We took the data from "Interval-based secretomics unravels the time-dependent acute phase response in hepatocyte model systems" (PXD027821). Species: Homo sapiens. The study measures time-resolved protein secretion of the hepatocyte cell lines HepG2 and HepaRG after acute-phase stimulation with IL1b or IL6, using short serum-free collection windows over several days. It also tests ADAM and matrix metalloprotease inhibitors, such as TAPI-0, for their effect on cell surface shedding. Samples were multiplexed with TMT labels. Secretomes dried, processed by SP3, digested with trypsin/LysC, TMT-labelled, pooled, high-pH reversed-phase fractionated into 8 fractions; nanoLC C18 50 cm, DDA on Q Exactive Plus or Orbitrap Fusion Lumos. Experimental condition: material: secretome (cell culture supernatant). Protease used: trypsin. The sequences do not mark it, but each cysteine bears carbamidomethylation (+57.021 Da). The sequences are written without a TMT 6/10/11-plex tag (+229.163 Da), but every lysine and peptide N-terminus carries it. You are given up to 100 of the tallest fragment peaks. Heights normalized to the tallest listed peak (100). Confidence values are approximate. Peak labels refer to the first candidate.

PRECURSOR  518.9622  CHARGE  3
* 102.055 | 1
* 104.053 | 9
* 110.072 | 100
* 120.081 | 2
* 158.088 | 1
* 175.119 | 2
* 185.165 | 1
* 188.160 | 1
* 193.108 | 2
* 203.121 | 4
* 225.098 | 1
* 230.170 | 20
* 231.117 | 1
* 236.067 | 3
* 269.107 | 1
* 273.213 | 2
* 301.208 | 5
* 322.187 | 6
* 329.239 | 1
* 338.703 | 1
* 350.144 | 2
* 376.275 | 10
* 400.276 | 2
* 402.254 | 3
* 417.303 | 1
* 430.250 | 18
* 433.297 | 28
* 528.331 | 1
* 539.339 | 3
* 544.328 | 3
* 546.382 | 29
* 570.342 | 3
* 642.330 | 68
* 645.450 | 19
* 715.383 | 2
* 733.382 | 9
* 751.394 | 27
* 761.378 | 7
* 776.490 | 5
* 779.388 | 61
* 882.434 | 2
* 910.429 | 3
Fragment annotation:
376.275 y_1
433.297 y_2
546.382 y_3
645.450 y_4
776.490 y_5
301.208 b_1
430.250 b_2
642.330 b_4
779.388 b_5
910.429 b_6
761.378 b_5-H2O
273.213 a_1
402.254 a_2
751.394 a_5
882.434 a_6
203.121 internal MV-CO
231.117 internal MV
269.107 internal HM
350.144 internal PDH
102.055 Imm-E
104.053 Imm-M
110.072 Imm-H
230.170 tag ion
Call: AEPDHMVLGK - firm
Formula: C63[13C]8H117N15[15N]2O19S; Precursor error: +0.4 ppm; Cleavages seen: 8 of 9; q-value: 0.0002; Protein: Isoleucine--tRNA ligase, cytoplasmic (IARS1, P41252); Residues: 894-903; Measured neutral mass: 1553.865 Da; Order taken from the database: P3-D4